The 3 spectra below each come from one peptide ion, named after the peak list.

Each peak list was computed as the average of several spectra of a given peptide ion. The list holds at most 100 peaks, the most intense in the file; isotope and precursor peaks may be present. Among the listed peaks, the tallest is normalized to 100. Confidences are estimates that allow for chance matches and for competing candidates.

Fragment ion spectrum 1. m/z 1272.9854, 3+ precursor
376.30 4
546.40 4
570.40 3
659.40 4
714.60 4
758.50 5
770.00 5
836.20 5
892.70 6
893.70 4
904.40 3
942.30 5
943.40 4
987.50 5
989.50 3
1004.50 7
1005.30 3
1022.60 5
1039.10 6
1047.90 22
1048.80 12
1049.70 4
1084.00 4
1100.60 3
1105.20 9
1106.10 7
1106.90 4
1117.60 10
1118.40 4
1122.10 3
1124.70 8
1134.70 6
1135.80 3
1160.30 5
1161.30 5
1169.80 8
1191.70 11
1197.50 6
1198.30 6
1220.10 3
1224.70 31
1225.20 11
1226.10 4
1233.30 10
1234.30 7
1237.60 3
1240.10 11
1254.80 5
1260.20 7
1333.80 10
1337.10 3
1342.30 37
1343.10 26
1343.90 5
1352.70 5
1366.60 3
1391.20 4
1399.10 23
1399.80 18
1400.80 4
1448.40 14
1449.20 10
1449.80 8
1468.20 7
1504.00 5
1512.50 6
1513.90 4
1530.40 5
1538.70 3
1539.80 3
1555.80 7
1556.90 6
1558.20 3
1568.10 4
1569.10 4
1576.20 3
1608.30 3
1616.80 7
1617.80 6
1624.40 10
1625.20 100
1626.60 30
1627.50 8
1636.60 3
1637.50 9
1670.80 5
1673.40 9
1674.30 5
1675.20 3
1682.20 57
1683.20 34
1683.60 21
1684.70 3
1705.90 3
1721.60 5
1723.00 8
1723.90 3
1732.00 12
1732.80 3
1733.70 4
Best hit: LNQVNPQQVIFAQQNPDVIDQGVFHNDVIAVSNR [99%]
Peak annotations: 376.30 y3; 546.40 y5; 659.40 y6; 758.50 y7; 987.50 y9; 1004.50 b9-NH3; 1047.90 y19 2+; 1105.20 y20 2+; 1117.60 b10-NH3; 1118.40 b10-NH3 13C; 1124.70 y10; 1134.70 b10; 1135.80 b10 13C; 1233.30 y22 2+; 1342.30 y24 2+; 1399.10 y25 2+; 1448.40 y26 2+; 1512.50 y27 2+; 1530.40 b27 2+; 1555.80 y14; 1556.90 y14 13C; 1625.20 y29 2+; 1670.80 y15; 1682.20 y30 2+; 1705.90 b15-NH3; 1721.60 b31 2+

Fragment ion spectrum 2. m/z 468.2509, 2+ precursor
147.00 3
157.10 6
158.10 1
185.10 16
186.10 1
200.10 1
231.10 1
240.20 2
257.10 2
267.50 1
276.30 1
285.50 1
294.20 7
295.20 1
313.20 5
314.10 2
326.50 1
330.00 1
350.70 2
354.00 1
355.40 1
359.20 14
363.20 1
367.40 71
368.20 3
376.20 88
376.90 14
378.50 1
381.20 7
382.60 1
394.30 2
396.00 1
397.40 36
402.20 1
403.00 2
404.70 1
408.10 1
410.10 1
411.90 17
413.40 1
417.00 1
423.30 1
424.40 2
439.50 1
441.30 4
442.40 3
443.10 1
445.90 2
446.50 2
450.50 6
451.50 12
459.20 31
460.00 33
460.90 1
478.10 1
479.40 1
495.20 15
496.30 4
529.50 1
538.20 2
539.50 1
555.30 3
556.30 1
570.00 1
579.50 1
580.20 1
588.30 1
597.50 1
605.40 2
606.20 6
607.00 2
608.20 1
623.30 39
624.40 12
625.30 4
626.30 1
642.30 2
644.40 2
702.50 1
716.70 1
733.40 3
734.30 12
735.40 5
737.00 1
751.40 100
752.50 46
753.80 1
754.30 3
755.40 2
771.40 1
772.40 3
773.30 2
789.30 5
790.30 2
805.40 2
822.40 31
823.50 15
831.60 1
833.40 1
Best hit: IAQQNSFK [99%]
Peak annotations: 147.00 y1; 157.10 a2; 185.10 b2; 294.20 y2; 313.20 b3; 376.20 y6 2+; 381.20 y3; 411.90 y7 2+; 441.30 b4; 459.20 precursor-H2O 2+; 495.20 y4; 496.30 y4 13C; 538.20 b5-NH3; 555.30 b5; 556.30 b5 13C; 606.20 y5-NH3; 623.30 y5; 624.40 y5 13C; 642.30 b6; 733.40 y6-H2O; 734.30 y6-NH3; 735.40 y6-NH3 13C; 751.40 y6; 752.50 y6 13C; 772.40 b7-NH3; 773.30 b7-NH3 13C; 789.30 b7; 790.30 b7 13C; 805.40 y7-NH3; 822.40 y7; 823.50 y7 13C

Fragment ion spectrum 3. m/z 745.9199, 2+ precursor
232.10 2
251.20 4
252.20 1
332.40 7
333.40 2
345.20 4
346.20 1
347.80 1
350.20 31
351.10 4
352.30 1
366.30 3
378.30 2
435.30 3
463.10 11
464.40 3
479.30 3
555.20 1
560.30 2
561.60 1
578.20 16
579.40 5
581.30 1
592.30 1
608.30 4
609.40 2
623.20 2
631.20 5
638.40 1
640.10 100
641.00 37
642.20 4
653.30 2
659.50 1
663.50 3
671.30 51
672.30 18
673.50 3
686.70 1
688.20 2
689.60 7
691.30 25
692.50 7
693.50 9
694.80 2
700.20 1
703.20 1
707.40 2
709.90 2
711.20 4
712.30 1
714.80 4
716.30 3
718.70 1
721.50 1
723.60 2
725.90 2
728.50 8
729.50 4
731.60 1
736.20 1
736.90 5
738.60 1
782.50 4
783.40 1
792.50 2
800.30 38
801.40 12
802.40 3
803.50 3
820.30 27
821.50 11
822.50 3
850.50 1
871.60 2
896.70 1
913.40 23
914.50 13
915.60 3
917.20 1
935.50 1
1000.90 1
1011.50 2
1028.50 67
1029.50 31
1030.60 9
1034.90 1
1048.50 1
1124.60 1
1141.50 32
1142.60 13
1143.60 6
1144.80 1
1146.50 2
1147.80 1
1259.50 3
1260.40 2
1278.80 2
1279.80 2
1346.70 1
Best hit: IVHIDIEPTQIGR [99%]
Peak annotations: 345.20 y3; 350.20 b3; 351.10 b3 13C; 435.30 a4; 463.10 b4; 560.30 b5-H2O; 578.20 b5; 640.10 y11 2+; 653.30 y6-H2O; 671.30 y6; 672.30 y6 13C; 691.30 b6; 736.90 precursor-H2O 2+; 800.30 y7; 801.40 y7 13C; 820.30 b7; 913.40 y8; 914.50 y8 13C; 1028.50 y9; 1029.50 y9 13C; 1141.50 y10; 1142.60 y10 13C; 1146.50 b10; 1259.50 b11; 1260.40 b11 13C

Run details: The sample is from Escherichia coli. Fragmentation was done with CID. MS2 resolution: low (0.5 m/z tolerance).